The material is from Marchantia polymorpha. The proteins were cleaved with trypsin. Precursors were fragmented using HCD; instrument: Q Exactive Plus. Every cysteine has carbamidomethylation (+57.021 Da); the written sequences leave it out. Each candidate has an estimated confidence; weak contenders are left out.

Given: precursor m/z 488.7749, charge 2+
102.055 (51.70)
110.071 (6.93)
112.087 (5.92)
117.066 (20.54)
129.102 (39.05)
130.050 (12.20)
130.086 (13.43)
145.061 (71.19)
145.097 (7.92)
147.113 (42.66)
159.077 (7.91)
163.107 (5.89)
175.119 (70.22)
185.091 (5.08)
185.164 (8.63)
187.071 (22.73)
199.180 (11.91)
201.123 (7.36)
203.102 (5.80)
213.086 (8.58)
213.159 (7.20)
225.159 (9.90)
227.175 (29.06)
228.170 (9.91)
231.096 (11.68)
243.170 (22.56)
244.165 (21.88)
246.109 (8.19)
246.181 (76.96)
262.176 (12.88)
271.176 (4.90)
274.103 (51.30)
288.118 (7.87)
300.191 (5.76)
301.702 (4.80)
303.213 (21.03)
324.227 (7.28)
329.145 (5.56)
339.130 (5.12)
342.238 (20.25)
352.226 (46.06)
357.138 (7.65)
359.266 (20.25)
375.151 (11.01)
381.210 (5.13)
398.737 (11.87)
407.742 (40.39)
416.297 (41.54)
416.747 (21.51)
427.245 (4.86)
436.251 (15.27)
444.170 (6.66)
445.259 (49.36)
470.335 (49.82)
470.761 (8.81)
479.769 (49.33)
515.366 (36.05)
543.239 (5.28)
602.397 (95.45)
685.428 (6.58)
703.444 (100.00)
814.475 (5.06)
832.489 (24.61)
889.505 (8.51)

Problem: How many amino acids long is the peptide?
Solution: A total of 9 residues.

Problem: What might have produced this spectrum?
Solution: SGETSVLKR - 0.99

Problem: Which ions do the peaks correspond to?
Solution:
102.055	E immonium
112.087	R-NH3 immonium
117.066	a2
145.061	b2
159.077	internal GE-CO
175.119	y1
185.164	internal VL-CO
187.071	internal GE
203.102	internal ET-CO
213.086	internal ET-H2O
213.159	internal VL
231.096	internal ET
246.109	a3
274.103	b3
288.118	internal GET
300.191	internal SVL
301.702	y5++
303.213	y2
352.226	y6++
357.138	b4-H2O
375.151	b4
407.742	y7-H2O++
416.297	y3
416.747	y7++
436.251	y8-H2O++
444.170	b5-H2O
445.259	y8++
479.769	p-H2O++
515.366	y4
543.239	b6-H2O
602.397	y5
685.428	y6-H2O
703.444	y6
814.475	y7-H2O
832.489	y7
889.505	y8

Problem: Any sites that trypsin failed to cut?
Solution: After K8; 1 in total.

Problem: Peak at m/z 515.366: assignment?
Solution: The signal at m/z 515.366 is annotated y4: the last 4 residues (VLKR), charge 1+.

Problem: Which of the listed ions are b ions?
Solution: b2, b3 and b4.